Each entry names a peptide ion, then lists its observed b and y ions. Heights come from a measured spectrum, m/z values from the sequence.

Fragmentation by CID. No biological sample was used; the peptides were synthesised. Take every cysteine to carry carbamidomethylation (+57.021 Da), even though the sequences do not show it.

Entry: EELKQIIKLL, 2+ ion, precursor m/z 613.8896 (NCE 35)
-----
  245.186|30.49 y(2)
  259.092|10.97 b(2)
  371.211|2.44 b(6) 2+
  372.177|6.10 b(3)
  373.281|40.23 y(3)
  428.305|4.88 y(7) 2+
  484.847|59.77 y(8) 2+
  486.365|17.08 y(4)
  491.800|8.54 b(8) 2+
  500.271|4.88 b(4)
  548.342|100.00 b(9) 2+
  549.368|13.42 y(9) 2+
  599.449|10.97 y(5)
  628.330|4.88 b(5)
  727.508|12.19 y(6)
  741.414|18.30 b(6)
  854.498|58.54 b(7)
  855.603|29.27 y(7)
  968.687|10.97 y(8)
  982.593|34.16 b(8)
  1095.677|1.22 b(9)
  1097.729|1.22 y(9)
-----

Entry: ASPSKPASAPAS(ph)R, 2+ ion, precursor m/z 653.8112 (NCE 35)
-----
  343.161|6.00 b(4)
  370.160|2.00 y(7) 2+
  399.211|1.00 b(9) 2+
  471.256|10.00 b(5)
  482.734|7.00 y(9) 2+
  510.207|2.00 y(4)
  526.250|77.00 y(10) 2+
  568.309|6.00 b(6)
  574.777|100.00 y(11) 2+
  581.244|2.00 y(5)
  618.293|8.00 y(12) 2+
  639.346|7.00 b(7)
  668.276|3.00 y(6)
  739.313|25.00 y(7)
  797.415|4.00 b(9)
  836.366|52.00 y(8)
  964.461|5.00 y(9)
  1051.493|1.00 y(10)
  1132.503|2.00 b(12)
  1148.546|1.00 y(11)
-----

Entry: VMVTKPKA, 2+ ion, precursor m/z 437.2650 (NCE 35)
-----
  231.116|37.99 b(2)
  315.203|7.00 y(3)
  322.211|18.99 y(6) 2+
  330.185|8.00 b(3)
  387.731|30.00 y(7) 2+
  392.741|7.00 b(7) 2+
  431.232|5.00 b(4)
  443.298|2.00 y(4)
  544.345|32.01 y(5)
  643.414|100.00 y(6)
  774.454|7.00 y(7)
-----

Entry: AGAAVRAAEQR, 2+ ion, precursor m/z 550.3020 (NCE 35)
-----
  175.119|5.00 y(1)
  200.103|4.00 b(3)
  271.140|5.00 b(4)
  287.651|1.00 y(5) 2+
  303.178|62.01 y(2)
  370.208|3.00 b(5)
  415.236|2.00 y(7) 2+
  432.220|2.00 y(3)
  450.754|2.00 y(8) 2+
  486.273|3.00 y(9) 2+
  503.257|6.00 y(4)
  514.783|1.00 y(10) 2+
  526.310|7.00 b(6)
  574.294|16.00 y(5)
  597.347|3.00 b(7)
  668.384|10.00 b(8)
  797.426|100.00 b(9)
  925.485|14.00 b(10)
-----

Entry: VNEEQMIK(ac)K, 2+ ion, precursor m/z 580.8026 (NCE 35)
-----
  214.119|22.00 b(2)
  317.218|60.01 y(2)
  343.161|16.00 b(3)
  409.726|1.00 y(6) 2+
  430.302|35.01 y(3)
  472.204|18.01 b(4)
  474.247|7.00 y(7) 2+
  531.268|39.99 y(8) 2+
  561.343|49.00 y(4)
  600.262|12.00 b(5)
  689.401|54.00 y(5)
  731.303|15.00 b(6)
  818.444|56.98 y(6)
  844.387|27.00 b(7)
  947.487|100.00 y(7)
  1014.492|54.98 b(8)
  1061.530|11.00 y(8)
-----

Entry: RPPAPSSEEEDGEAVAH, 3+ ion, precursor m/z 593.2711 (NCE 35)
-----
  199.113|2.00 y(4) 2+
  227.114|13.00 y(2)
  254.161|6.00 b(2)
  292.145|1.00 y(6) 2+
  326.182|11.00 y(3)
  347.188|2.00 b(7) 2+
  349.659|3.00 y(7) 2+
  351.214|2.00 b(3)
  397.219|27.00 y(4)
  411.709|27.00 b(8) 2+
  414.180|5.00 y(8) 2+
  422.251|24.00 b(4)
  476.230|73.00 b(9) 2+
  478.701|13.00 y(9) 2+
  519.304|10.00 b(5)
  526.262|27.00 y(5)
  540.751|100.00 b(10) 2+
  543.223|12.00 y(10) 2+
  583.283|28.00 y(6)
  586.739|7.00 y(11) 2+
  598.265|2.00 b(11) 2+
  606.336|11.00 b(6)
  626.776|27.00 b(12) 2+
  630.255|2.00 y(12) 2+
  678.781|13.00 y(13) 2+
  691.297|52.98 b(13) 2+
  693.368|7.00 b(7)
  698.310|43.99 y(7)
  714.300|5.00 y(14) 2+
  726.815|34.01 b(14) 2+
  762.826|12.00 y(15) 2+
  776.350|20.00 b(15) 2+
  811.352|11.00 y(16) 2+
  822.410|21.00 b(8)
  827.353|23.00 y(8)
  951.453|8.00 b(9)
  956.396|8.00 y(9)
  1080.496|1.00 b(10)
  1085.438|1.00 y(10)
-----

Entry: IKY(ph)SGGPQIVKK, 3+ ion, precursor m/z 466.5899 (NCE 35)
-----
  147.113|9.00 y(1)
  242.186|4.00 b(2)
  244.184|2.00 y(4) 2+
  275.208|11.00 y(2)
  286.628|1.00 b(4) 2+
  315.138|3.00 b(5) 2+
  343.649|3.00 b(6) 2+
  356.739|31.01 y(6) 2+
  374.276|27.00 y(3)
  385.250|12.00 y(7) 2+
  392.175|6.00 b(7) 2+
  413.761|8.00 y(8) 2+
  456.205|30.00 b(8) 2+
  457.277|40.99 y(9) 2+
  485.216|3.00 b(3)
  487.360|40.99 y(4)
  512.747|17.00 b(9) 2+
  562.281|6.00 b(10) 2+
  572.248|2.00 b(4)
  578.792|100.00 y(10) 2+
  615.419|11.00 y(5)
  626.328|12.00 b(11) 2+
  629.269|7.00 b(5)
  642.839|62.99 y(11) 2+
  686.291|27.00 b(6)
  712.472|5.00 y(6)
  769.493|2.00 y(7)
  783.344|4.00 b(7)
  826.515|2.00 y(8)
  911.402|11.00 b(8)
  913.547|1.00 y(9)
  1024.486|5.00 b(9)
  1123.555|11.00 b(10)
-----